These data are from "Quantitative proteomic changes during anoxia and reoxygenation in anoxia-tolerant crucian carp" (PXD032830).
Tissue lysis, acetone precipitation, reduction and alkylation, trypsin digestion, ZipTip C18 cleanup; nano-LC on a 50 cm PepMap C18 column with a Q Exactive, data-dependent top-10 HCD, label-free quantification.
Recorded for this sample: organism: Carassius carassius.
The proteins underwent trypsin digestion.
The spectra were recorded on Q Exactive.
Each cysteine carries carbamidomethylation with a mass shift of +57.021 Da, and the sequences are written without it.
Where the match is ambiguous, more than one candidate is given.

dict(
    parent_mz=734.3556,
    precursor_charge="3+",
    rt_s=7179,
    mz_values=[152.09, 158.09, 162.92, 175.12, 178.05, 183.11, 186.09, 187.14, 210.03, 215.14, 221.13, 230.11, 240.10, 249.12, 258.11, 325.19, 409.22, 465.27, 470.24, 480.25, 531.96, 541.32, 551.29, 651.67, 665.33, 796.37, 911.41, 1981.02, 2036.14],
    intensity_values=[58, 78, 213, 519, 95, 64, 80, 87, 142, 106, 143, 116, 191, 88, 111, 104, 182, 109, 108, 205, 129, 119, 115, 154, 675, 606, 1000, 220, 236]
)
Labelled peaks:
| m/z | ion |
|---|---|
| 175.12 | y1 +R |
| 409.22 | y3 +YA |
| 480.25 | y4 +A |
| 551.29 | y5 +A |
| 665.33 | y6 +N |
| 796.37 | y7 +M |
| 911.41 | y8 +D |
| 215.14 | b2 +LT |
| 158.09 | y1-17 |
| 325.19 | b3-18 |
| 187.14 | a2 |
| 221.13 | internal TF-28 |
| 230.11 | internal TQ |
| 240.10 | internal QE-18 |
| 249.12 | internal TF |
| 258.11 | internal QE |
Top hit: LTQEQLDTFTLDMNAAYAR
Confidence: very likely, 90%
PTMs: none
Precursor error: -0.9 ppm
Bonds covered: 8 of 18
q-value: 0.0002
Order not shown by the fragments: L1-T2, Q3-L11, Y17-A18